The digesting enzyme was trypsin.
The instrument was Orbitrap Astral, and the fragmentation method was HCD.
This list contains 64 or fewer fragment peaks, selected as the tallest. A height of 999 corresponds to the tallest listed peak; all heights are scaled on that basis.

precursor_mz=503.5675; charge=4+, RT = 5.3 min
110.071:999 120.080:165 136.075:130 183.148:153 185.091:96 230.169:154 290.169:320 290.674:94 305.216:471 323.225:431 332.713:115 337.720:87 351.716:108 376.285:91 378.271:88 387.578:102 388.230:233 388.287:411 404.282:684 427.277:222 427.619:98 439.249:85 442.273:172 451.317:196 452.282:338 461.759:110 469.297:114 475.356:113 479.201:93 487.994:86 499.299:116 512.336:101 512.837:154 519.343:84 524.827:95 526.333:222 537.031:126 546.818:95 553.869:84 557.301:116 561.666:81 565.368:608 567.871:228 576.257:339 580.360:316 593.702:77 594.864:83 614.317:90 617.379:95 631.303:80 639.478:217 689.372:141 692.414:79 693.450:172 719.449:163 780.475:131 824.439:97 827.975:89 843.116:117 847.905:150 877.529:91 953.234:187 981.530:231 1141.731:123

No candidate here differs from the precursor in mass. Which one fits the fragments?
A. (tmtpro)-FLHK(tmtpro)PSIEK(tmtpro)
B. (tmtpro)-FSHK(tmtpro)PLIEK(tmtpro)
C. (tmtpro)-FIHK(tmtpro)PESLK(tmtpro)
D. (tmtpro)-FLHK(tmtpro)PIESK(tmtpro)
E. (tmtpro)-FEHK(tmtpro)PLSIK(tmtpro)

Which one? A, (tmtpro)-FLHK(tmtpro)PSIEK(tmtpro). Matched ions (b and y): 9 for A, 4 for B, 7 for C, 7 for D and 2 for E.

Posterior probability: 99%
Peak labels: 110.071 = immonium H; 120.080 = immonium F; 305.216 = intact tag; 351.716 = b3++; 451.317 = y1; 452.282 = b1; 565.368 = b2; 567.871 = b4++; 580.360 = y2; 693.450 = y3; 780.475 = y4; 877.529 = y5